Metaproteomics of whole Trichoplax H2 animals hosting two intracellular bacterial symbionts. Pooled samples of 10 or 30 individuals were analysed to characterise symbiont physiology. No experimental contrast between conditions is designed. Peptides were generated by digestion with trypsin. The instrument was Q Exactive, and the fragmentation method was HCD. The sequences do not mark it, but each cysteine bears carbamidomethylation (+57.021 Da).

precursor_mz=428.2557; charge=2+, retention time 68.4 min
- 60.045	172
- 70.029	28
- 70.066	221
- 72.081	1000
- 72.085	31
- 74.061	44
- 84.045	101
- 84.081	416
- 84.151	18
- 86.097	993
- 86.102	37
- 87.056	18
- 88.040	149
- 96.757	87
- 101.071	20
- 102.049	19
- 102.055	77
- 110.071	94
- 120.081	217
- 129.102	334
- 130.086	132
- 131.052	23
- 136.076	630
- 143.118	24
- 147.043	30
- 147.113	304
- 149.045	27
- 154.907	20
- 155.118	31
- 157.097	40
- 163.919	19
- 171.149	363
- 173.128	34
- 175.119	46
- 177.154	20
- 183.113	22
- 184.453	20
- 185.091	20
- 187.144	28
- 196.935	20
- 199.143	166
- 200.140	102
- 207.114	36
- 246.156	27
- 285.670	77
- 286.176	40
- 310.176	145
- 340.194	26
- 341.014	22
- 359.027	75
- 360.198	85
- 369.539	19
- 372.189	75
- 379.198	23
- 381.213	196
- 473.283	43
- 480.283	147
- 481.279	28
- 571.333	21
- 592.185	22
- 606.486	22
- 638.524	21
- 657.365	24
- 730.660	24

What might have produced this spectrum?
VVSPIANR
Match confidence: fairly confident
Next best: none

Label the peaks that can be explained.
72.081 immonium V | 86.097 immonium L/I | 171.149 a2 | 70.066 immonium P | 60.045 immonium S | 199.143 b2 | 360.198 y3 | 285.670 y5^2 | 175.119 y1 | 473.283 y4 | 157.097 int SP-28 | 286.176 b3 | 657.365 y6 | 185.091 int SP | 87.056 immonium N

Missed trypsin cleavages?
None present.